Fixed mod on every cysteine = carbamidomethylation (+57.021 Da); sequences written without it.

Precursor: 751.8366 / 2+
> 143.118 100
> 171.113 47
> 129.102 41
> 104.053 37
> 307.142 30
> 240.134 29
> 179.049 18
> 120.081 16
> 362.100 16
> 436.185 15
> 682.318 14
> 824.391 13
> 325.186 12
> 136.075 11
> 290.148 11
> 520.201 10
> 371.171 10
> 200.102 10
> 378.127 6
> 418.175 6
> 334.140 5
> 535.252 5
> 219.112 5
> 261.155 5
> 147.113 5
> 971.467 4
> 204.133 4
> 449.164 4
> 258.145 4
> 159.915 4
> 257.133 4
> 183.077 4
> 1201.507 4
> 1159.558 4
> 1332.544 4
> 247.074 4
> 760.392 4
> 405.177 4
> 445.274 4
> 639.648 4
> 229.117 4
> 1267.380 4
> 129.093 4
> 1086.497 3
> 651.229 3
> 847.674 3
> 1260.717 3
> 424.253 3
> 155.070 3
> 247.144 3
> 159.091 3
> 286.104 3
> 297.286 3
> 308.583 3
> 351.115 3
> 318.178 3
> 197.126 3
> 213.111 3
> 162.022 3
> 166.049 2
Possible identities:
#1 AVMDDFAAFVEKC: very strong, 99%
Modified residues: only the fixed ones
Elemental formula: C66H99N15O21S2
Protein match: Albumin (ALB, P02768)
Location: 570-582
Organism: Homo sapiens
Order not fixed by the main ion series: A1-V2
Explained peaks: 179.049 [y1]; 307.142 [y2]; 436.185 [y3]; 535.252 [y4]; 682.318 [y5]; 824.391 [y7]; 971.467 [y8]; 1086.497 [y9]; 1201.507 [y10]; 1332.544 [y11]; 171.113 [b2]; 418.175 [y3-H2O]; 143.118 [a2]; 219.112 [FA internal]; 229.117 [VE internal]; 240.134 [EK-H2O internal]; 247.074 [MD internal]; 247.144 [FV internal]; 258.145 [EK internal]; 290.148 [FAA internal]; 318.178 [AFV internal]; 334.140 [DFA internal]; 362.100 [MDD internal]; 378.127 [DDF internal]; 405.177 [DFAA internal]; 449.164 [DDFA internal]; 104.053 [imm. M]; 120.081 [imm. F]

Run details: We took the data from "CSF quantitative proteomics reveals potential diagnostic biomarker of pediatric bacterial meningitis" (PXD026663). The sample is from Homo sapiens. Sample conditions: material: cerebrospinal fluid. The enzyme used for digestion was trypsin. Acquired on Q Exactive. Charge deconvolution was applied to those fragments whose charge was readable.